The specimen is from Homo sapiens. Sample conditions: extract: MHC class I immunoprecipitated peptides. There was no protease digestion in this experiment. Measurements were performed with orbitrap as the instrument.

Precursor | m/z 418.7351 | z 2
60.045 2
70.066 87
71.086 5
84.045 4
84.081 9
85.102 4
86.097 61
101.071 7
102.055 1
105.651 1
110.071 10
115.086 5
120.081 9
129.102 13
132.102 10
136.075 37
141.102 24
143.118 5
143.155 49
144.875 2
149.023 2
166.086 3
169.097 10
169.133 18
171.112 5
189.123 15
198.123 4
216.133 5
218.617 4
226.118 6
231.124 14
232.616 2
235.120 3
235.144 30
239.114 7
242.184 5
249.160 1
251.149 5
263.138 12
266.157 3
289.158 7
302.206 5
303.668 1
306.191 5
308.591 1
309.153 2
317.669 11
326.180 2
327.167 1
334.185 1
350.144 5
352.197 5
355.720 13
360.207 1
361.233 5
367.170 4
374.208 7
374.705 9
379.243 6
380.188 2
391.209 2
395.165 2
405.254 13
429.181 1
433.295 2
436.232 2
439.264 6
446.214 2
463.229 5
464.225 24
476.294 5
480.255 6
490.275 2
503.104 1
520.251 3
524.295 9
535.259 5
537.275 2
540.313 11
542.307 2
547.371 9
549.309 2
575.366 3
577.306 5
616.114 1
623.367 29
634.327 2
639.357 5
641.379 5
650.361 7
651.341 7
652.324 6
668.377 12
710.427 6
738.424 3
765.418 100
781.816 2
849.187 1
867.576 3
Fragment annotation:
ion	m/z
y_7	765.418
Imm-P	70.066
Imm-L/I	86.097
a_2	141.102
internal PQTH	464.225
y_2	189.123
y_6	668.377
y_5	540.313
b_2	169.097
Imm-H	110.071
y_1	132.102
y_7-NH3^2	374.705
internal TH	239.114
y_6-NH3	651.341
Imm-Q	101.071
y_7-H2O^2	374.208
y_6-H2O	650.361
internal PQ	226.118
y_4	439.264
internal QTHL	480.255
y_2-H2O	171.112
internal PQTHL	577.306
b_5	535.259
y_3	302.206
internal THL	352.197
internal HL	251.149
internal PQ-CO	198.123
internal QTH	367.170
Imm-Q-NH3	84.045
internal PQT-H2O	309.153
internal PQTHLG	634.327
y_6-NH3^2	326.180
b_4-H2O	380.188
internal PQT	327.167
internal THL-H2O	334.185
Plausible peptides:
1) APQTHLGL | 0.99
Elemental formula: C37H61N11O11; Theoretical neutral mass: 835.4552 Da; Explained intensity: 53%; Cleavages seen: 7 of 7; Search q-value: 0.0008